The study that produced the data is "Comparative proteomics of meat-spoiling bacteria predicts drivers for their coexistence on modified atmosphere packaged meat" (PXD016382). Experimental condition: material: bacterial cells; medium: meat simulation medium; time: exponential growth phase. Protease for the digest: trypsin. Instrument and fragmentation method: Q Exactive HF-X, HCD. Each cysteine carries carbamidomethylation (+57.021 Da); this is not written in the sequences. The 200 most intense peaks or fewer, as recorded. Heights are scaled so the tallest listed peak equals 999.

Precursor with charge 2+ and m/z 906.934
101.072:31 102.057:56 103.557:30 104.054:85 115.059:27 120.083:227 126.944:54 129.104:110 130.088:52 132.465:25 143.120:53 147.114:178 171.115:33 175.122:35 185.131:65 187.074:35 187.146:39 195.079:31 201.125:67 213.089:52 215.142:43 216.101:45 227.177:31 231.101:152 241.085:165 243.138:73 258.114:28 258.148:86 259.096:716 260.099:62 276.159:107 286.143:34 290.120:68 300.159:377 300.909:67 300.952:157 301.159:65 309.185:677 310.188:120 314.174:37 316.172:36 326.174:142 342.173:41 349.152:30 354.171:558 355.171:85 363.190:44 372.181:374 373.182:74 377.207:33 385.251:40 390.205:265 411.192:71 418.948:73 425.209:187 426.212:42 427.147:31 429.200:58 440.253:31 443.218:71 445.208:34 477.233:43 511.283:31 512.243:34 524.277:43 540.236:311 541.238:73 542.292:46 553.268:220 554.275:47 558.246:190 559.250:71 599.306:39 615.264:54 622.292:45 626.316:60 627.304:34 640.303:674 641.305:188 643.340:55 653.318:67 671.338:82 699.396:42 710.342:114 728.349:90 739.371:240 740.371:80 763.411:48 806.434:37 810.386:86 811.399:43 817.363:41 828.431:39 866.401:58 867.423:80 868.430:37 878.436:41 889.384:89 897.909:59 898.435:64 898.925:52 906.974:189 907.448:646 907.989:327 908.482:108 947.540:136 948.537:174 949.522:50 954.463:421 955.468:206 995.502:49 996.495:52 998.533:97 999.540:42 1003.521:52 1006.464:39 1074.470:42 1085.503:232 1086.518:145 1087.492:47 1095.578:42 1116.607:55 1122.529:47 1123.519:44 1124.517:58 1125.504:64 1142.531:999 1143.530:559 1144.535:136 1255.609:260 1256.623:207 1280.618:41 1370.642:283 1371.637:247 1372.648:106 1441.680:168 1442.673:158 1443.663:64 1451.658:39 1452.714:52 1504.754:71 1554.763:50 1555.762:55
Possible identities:
* EELADLGMSQVSYNEK (0.99)
Modified residues: none
Calculated monoisotopic mass: 1811.8247 Da
Source protein: Peptidase T (pepT, A0AAW9K0S3)
Organism: Carnobacterium maltaromaticum
Neutral mass: 1811.853 Da
Order not shown by the fragments: none
Fragment assignments: 101.072 -> imm. Q, 102.057 -> a1, 104.054 -> imm. M, 129.104 -> y1-H2O, 130.088 -> y1-NH3, 143.120 -> internal LG-CO, 147.114 -> y1, 171.115 -> internal LG, 185.131 -> internal LA, 187.074 -> internal AD, 215.142 -> internal EL-CO, 216.101 -> internal SQ, 231.101 -> a2, 241.085 -> b2-H2O, 243.138 -> internal EL, 258.148 -> y2-H2O, 259.096 -> b2, 260.099 -> b2 iso1, 276.159 -> y2, 286.143 -> internal DLG, 300.159 -> internal LAD, 314.174 -> internal ELA, 354.171 -> b3-H2O, 355.171 -> b3-H2O iso1, 372.181 -> b3, 373.182 -> b3 iso1, 390.205 -> y3, 425.209 -> b4-H2O, 426.212 -> b4-H2O iso1, 429.200 -> internal ELAD, 443.218 -> b4, 540.236 -> b5-H2O, 541.238 -> b5-H2O iso1, 553.268 -> y4, 554.275 -> y4 iso1, 558.246 -> b5, 559.250 -> b5 iso1, 622.292 -> y5-H2O, 640.303 -> y5, 641.305 -> y5 iso1, 643.340 -> a6, 653.318 -> b6-H2O, 671.338 -> b6, 710.342 -> b7-H2O, 728.349 -> b7, 739.371 -> y6, 740.371 -> y6 iso1, 867.423 -> y7, 868.430 -> y7 iso1, 954.463 -> y8, 955.468 -> y8 iso1, 1085.503 -> y9, 1124.517 -> y10-H2O, 1125.504 -> y10-NH3, 1142.531 -> y10, 1143.530 -> y10 iso1, 1144.535 -> y10 iso2, 1255.609 -> y11, 1370.642 -> y12, 1371.637 -> y12 iso1, 1372.648 -> y12 iso2, 1441.680 -> y13, 1442.673 -> y13 iso1, 1554.763 -> y14, 1555.762 -> y14 iso1
Probable second peptide in the scan: SAMAGDGQVTMGESVIMK (2+), giving 290.120 -> b3, 763.411 -> y7, 817.363 -> b9, 995.502 -> y9